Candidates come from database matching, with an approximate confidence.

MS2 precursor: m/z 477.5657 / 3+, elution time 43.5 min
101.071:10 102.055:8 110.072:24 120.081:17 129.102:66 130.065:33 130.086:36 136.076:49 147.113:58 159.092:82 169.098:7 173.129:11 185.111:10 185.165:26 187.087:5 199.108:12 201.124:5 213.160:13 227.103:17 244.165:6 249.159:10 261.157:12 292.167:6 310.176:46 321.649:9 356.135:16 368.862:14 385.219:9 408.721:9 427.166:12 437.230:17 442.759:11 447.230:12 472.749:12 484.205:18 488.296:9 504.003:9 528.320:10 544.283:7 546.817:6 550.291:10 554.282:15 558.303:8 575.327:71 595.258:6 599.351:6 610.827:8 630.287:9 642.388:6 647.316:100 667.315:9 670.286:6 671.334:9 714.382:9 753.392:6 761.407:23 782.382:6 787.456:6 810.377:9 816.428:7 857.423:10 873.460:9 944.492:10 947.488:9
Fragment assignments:
- 147.113: y1
- 261.157: y2
- 488.296: y4
- 575.327: y5
- 761.407: y6
- 947.488: y7
- 667.315: y10^2+
- 227.103: b2
- 484.205: b4
- 670.286: b5
- 129.102: y1-H2O
- 130.086: y1-NH3
- 558.303: y5-NH3
- 199.108: a2
- 101.071: imm Q
- 102.055: imm E
- 159.092: imm W
ID: PEEQWWSARNK, 99%
Modifications: none
Chemical formula: C64H91N19O19
Share of listed intensity explained: 41%
Bonds covered: 8 of 10
Taxon: Mus musculus
Precursor neutral mass: 1429.675 Da
Stretches of unproven order: E3-Q4, A8-R9

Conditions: The sample comes from Mus musculus. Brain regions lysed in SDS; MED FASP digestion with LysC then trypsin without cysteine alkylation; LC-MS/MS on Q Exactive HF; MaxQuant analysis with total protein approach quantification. Digestion of the proteins employed trypsin. Spectra were recorded on Q Exactive HF using HCD fragmentation.